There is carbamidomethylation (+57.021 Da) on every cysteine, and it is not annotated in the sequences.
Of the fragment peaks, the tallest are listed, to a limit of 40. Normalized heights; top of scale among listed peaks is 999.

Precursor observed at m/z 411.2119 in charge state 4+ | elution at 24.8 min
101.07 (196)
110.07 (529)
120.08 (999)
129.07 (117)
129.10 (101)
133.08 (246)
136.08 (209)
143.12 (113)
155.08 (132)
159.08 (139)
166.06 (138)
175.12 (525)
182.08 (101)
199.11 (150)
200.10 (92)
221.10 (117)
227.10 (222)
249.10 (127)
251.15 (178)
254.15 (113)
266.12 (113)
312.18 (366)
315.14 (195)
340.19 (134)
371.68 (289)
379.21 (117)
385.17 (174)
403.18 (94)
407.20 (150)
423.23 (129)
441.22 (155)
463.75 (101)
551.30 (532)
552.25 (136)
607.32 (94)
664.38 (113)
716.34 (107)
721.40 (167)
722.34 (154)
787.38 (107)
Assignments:
175.12	y1
312.18	y2
441.22	y3
716.34	y5
251.15	b2
379.21	b3
371.68	b6++
463.75	b8++
552.25	y4-NH3
199.11	internal-PE-CO
227.10	internal-PE
266.12	internal-HQ
340.19	internal-PEL
403.18	internal-HQH
101.07	imm. Q
110.07	imm. H
120.08	imm. F
Proposed peptide: IHQHPELAFQEHR 99%
Calculated monoisotopic mass: 1640.8172 Da
Matched intensity: 55%
Backbone bonds with an ion: 7 of 12
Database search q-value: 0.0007
Measured neutral mass: 1640.818 Da
Order not shown by the fragments: I1-H2, H4-E6, L7-A8, F9-Q10

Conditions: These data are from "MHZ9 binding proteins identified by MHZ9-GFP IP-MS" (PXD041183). The sample was sourced from Oryza sativa. Sample conditions: material: etiolated seedlings; treatment: ethylene; dose: 10 μL/L; time: 8 h ethylene, 2-day-old seedlings; extract: GFP-Trap immunoprecipitation. Proteins were subjected to digestion with trypsin. What were the spectra measured on? Q Exactive.